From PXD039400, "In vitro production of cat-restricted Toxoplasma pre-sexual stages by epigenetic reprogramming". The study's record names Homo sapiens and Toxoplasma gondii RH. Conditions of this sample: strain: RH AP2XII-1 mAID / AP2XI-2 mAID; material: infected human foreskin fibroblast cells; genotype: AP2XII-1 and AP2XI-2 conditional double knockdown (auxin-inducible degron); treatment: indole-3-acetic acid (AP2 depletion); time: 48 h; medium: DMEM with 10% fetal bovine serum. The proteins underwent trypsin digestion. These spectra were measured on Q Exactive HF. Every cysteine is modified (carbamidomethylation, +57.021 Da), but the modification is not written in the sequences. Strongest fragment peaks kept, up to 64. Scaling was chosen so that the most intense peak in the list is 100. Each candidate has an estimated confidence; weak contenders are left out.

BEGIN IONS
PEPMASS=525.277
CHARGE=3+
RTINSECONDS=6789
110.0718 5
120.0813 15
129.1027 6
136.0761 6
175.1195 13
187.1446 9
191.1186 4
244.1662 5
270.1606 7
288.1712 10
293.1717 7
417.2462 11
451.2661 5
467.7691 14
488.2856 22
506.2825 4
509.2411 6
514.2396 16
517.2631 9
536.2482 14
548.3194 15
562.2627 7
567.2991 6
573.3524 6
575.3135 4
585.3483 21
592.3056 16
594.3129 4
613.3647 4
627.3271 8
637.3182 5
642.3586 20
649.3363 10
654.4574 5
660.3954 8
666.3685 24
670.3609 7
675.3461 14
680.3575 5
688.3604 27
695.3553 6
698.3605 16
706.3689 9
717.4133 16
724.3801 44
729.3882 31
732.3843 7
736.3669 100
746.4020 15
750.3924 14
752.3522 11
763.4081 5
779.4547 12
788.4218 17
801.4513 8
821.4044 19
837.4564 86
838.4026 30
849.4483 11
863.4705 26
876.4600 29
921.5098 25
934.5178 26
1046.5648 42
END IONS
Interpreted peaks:
m/z 175.1195: y1 +R
m/z 417.2462: y3 +IE
m/z 488.2856: y4 +A
m/z 293.1717: y5^2 +P
m/z 642.3586: y6 +G
m/z 729.3882: y7 +S
m/z 876.4600: y8 +F
m/z 1046.5648: y10 +GL
m/z 698.3605: b7
m/z 680.3575: b7-H2O
m/z 191.1186: a2
m/z 110.0718: imm(H)
m/z 120.0813: imm(F)
Top hit: AFATHGLFSGPAIER
Conf.: almost certain
Modified residues: none
Share of listed intensity explained: 22%
Cleavages seen: 8 of 14
Cleavage: one end was not made by the enzyme
Stretches of unproven order: A1-H5, G6-L7, I13-E14